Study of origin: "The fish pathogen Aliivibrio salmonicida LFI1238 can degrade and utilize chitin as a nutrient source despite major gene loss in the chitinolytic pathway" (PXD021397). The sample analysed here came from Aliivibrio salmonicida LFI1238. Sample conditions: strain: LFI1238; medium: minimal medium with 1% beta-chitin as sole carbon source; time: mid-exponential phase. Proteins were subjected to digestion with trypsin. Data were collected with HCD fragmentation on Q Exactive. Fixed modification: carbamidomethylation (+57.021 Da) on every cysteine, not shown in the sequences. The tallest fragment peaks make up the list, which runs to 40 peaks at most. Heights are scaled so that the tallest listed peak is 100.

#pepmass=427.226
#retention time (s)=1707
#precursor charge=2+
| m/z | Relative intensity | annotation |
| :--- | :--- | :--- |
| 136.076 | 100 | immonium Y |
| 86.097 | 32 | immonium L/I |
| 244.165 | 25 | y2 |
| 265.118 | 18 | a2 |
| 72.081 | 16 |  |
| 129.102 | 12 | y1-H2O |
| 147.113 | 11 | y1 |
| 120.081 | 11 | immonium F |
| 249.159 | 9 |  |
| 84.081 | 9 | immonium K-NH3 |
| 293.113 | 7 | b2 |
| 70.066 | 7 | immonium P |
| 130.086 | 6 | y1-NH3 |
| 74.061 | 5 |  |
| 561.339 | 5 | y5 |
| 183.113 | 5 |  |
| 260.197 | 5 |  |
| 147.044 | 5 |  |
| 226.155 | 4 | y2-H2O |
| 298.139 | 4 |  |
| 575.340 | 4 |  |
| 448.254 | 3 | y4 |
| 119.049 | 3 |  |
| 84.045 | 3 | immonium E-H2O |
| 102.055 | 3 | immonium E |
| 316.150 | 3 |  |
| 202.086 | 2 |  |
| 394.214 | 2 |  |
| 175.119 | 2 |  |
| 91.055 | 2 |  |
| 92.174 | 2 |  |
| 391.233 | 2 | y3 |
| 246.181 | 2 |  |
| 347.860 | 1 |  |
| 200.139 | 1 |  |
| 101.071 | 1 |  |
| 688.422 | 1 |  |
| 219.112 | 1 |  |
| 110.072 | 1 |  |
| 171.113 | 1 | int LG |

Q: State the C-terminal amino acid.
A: Lysine, symbol K.

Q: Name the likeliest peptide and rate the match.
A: YELGFPK (0.99)

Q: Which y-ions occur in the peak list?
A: y1, y2, y3, y4 and y5.

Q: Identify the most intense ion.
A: The peak at m/z 136.076 is assigned to immonium Y, which represents the immonium ion of tyrosine.